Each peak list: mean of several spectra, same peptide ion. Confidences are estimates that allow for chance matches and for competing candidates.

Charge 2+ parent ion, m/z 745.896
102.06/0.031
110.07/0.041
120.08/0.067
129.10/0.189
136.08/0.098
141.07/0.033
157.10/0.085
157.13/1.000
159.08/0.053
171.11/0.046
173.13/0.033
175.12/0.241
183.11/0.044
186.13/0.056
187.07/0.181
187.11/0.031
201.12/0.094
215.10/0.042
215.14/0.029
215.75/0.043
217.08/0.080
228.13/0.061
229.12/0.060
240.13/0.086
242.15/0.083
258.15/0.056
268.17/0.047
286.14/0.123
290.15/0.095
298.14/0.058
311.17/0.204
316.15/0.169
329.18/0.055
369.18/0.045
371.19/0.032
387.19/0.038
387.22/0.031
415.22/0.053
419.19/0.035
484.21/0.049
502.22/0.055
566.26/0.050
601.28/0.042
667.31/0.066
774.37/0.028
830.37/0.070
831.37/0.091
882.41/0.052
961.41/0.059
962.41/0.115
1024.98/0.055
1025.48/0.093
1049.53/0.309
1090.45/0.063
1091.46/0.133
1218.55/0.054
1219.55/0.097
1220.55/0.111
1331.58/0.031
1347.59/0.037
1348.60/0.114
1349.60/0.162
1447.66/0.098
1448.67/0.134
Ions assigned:
  102.06 imm. E
  136.08 imm. Y
  157.13 a(2)
  175.12 y(1)
  311.17 b(3)-H2O
  329.18 b(3)
  1049.53 y(9)
Top candidate: LAT[Carbamyl]LPTYEEAIAR
Certainty: probable, 85%
Share of listed intensity explained: 32% | Backbone bonds with an ion: 3 of 12 | Protein: Large ribosomal subunit protein uL10 (rplJ, P0A7J3)

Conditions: The sample comes from Escherichia coli. Fragmented using HCD.